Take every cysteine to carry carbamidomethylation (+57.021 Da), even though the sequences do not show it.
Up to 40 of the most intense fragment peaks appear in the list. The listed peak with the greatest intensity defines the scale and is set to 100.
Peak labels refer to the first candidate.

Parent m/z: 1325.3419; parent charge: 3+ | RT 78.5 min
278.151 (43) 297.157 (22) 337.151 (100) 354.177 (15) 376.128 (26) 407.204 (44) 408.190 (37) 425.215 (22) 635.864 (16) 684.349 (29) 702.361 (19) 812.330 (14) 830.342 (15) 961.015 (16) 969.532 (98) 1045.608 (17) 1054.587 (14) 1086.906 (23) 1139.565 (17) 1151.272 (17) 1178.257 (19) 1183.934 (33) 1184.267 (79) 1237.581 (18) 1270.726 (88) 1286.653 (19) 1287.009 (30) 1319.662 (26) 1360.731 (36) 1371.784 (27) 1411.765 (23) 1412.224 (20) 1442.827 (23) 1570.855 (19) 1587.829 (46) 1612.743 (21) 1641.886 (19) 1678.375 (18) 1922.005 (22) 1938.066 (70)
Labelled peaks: [(297.157, "internal-PQA"), (337.151, "b3-NH3"), (354.177, "b3"), (376.128, "internal-PPT(ph)"), (407.204, "b4-H2O"), (408.190, "b4-NH3"), (425.215, "b4"), (635.864, "y10^2"), (702.361, "b7-H3PO4"), (961.015, "y17-NH3^2"), (969.532, "y17^2"), (1045.608, "y8"), (1054.587, "y19^2"), (1270.726, "y10"), (1319.662, "prec-NH3^3"), (1360.731, "y25^2"), (1371.784, "y11"), (1442.827, "y12"), (1570.855, "y13"), (1587.829, "y29^2"), (1641.886, "y14"), (1938.066, "y17")]
First choice: QPQAPPT(ph)PQQTPSTQAQGLPAQAQATPQHQQQLFLK(+4)
Confidence: favoured
Other contenders: QPQAPPTPQQT(ph)PSTQAQGLPAQAQATPQHQQQLFLK(+4), outside chance
Protein match: AP2-associated protein kinase 1 (AAK1, Q2M2I8) | Position in protein: 435-470 | Species: Homo sapiens

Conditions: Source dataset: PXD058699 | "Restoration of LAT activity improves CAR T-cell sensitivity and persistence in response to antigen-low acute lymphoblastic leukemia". Origin (species): Homo sapiens. Conditions of this sample: strain: Jurkat (CD22BBz CAR clone) co-incubated with NALM6; material: cells; time: 15 min co-incubation; extract: phosphopeptides (TiO2 and Fe-NTA enrichment); fraction: high pH fraction 11. Proteolysis was carried out with trypsin. Mass spectrometer Q Exactive HF-X, fragmentation HCD.